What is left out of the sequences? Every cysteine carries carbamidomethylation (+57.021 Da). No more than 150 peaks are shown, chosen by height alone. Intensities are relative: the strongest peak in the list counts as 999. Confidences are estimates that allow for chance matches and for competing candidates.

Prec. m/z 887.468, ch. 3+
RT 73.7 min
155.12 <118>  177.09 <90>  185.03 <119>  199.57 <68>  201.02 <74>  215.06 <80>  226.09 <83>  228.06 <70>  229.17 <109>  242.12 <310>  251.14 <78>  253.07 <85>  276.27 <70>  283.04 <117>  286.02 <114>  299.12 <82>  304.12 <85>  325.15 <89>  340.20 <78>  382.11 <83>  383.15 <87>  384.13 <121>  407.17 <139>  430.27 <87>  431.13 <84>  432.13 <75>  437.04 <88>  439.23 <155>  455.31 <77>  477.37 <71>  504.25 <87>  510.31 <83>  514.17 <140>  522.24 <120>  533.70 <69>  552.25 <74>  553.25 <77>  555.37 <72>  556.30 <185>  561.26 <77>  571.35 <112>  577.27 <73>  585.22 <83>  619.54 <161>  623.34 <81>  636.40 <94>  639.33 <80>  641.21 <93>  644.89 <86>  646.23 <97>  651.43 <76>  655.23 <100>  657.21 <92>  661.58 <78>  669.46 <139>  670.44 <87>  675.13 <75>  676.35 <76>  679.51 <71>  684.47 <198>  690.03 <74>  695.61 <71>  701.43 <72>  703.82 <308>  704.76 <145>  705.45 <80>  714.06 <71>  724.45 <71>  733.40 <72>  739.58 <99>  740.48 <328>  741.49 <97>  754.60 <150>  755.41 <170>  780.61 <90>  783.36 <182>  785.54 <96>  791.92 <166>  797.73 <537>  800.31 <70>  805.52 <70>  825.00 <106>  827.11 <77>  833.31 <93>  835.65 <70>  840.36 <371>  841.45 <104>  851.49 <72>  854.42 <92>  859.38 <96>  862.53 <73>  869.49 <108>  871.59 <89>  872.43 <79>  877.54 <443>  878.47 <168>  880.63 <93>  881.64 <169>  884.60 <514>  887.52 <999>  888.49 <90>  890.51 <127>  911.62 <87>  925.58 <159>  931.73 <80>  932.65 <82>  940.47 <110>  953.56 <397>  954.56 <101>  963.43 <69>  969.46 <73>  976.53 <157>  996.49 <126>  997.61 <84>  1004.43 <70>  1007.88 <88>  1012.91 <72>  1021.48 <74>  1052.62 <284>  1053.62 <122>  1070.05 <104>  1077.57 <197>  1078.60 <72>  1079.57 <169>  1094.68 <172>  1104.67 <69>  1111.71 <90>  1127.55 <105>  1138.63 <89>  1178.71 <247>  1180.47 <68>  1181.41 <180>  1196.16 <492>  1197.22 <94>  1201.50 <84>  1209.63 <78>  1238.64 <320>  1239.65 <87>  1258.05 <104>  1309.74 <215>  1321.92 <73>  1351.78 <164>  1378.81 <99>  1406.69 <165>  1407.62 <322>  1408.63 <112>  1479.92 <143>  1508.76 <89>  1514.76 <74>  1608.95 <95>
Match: QPVHHAAVLGLEVMEK[+8.0142]ENLEGVSR[+10.0083]
Estimated confidence: near certain
PTMs: a heavy SILAC label on K16 and a heavy SILAC label on R24
Elemental formula: C102[13C]12H188N28[15N]6O36S
Theoretical neutral mass: 2659.3871 Da
Explained intensity: 15%
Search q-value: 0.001
Source protein: Isoform 6 of Alpha-1A adrenergic receptor (ADRA1A, P35348-6)
Protein's organism: Homo sapiens
Neutral mass: 2659.382 Da
Peak labels: [(185.03, "y1"), (226.09, "b2"), (325.15, "b3"), (477.37, "b9 2+"), (676.35, "b13 2+"), (840.36, "b8"), (841.45, "b8 13C"), (854.42, "y15 2+"), (881.64, "parent-H2O 3+"), (953.56, "b9"), (954.56, "b9 13C"), (996.49, "y18 2+ or b18 2+"), (1052.62, "b19 2+"), (1178.71, "y10"), (1238.64, "b23 2+"), (1309.74, "y11"), (1351.78, "b13")]

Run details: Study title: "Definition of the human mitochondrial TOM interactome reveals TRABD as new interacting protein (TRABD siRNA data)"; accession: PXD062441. Sampled organism(s): Homo sapiens. Sample conditions: strain: HEK293 Flp-In T-REx; material: whole cell lysate; medium: SILAC DMEM high glucose with 10% dialyzed FBS; time: 72 h after siRNA transfection; silac mix: TRABD siRNA versus non-targeting siRNA. Digestion enzyme: trypsin. Recorded with HCD fragmentation (instrument: Orbitrap Ascend). Low-resolution MS/MS; allow 0.5 m/z on fragment masses.